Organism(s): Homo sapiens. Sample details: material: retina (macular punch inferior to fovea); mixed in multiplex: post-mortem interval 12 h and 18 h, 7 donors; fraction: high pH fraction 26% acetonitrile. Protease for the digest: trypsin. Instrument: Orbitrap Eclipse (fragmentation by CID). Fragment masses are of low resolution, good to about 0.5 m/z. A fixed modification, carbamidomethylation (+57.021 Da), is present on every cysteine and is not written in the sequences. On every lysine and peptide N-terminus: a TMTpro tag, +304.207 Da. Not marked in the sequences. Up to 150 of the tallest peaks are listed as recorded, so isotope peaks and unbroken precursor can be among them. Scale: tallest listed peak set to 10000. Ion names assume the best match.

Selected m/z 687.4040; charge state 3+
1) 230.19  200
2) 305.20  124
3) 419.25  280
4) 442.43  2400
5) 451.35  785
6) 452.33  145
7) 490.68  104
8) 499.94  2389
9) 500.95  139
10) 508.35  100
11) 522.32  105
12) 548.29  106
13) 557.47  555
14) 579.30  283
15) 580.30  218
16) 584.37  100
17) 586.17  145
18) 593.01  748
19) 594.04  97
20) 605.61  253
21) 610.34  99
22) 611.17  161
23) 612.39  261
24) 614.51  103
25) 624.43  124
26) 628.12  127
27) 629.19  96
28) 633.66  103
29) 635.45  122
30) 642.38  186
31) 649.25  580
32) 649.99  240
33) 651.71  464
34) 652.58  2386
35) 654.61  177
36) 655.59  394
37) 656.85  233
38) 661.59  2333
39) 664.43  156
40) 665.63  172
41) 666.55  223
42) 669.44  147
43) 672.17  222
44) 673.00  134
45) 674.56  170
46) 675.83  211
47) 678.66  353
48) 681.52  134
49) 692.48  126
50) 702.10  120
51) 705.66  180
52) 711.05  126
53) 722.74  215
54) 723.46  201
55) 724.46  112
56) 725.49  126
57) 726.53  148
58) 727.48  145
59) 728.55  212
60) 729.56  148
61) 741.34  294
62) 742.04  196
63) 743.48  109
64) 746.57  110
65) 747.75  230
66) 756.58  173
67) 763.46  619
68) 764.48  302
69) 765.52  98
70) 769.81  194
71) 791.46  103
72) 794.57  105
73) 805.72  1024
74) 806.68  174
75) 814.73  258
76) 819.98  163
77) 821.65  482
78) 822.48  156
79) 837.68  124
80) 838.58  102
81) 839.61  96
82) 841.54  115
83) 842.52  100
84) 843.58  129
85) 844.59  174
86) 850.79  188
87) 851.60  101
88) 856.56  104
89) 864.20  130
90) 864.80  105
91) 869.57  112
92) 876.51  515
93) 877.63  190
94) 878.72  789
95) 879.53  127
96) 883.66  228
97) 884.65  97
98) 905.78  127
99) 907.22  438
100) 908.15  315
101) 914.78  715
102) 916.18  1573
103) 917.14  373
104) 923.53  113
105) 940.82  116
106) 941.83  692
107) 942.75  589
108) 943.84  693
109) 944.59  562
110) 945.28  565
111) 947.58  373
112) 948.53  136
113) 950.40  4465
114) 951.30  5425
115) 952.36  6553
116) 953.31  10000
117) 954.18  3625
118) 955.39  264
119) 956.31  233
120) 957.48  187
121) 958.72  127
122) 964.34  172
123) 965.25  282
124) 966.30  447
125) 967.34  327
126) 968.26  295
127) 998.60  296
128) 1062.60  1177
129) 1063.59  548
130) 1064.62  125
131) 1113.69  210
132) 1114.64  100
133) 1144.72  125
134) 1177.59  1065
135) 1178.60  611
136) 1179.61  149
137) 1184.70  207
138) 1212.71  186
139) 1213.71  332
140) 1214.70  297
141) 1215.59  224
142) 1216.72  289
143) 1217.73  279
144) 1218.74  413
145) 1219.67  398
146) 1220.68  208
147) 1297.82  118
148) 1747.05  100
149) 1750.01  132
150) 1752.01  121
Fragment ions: 451.35 y1 +K | 883.66 y2 +K | 442.43 y2++ | 998.60 y3 +D | 499.94 y3++ | 1113.69 y4 +D | 557.47 y4++ | 1184.70 y5 +A | 593.01 y5++ | 821.65 y9++ | 419.25 b1 +N | 579.30 b2 +C | 763.46 b4 +LA | 876.51 b5 +L | 947.58 b6 +A | 1062.60 b7 +D | 1177.59 b8 +D | 805.72 b9++ +K | 452.33 y1 iso1 | 764.48 b4 iso1 | 877.63 b5 iso1 | 884.65 y2 iso1 | 948.53 b6 iso1 | 1063.59 b7 iso1 | 1114.64 y4 iso1 | 1178.60 b8 iso1
Match: NCLALADDKK
Est. probability: 99%
Formula: C71[13C]21H157N17[15N]6O26S; Precursor mass error: -0.8 ppm; Share of listed intensity explained: 20%; Cleavages seen: 8 of 9; Source protein: Core histone macro-H2A.1 (MACROH2A1, O75367); Residues: 293-302; Order taken from the database: L3-A4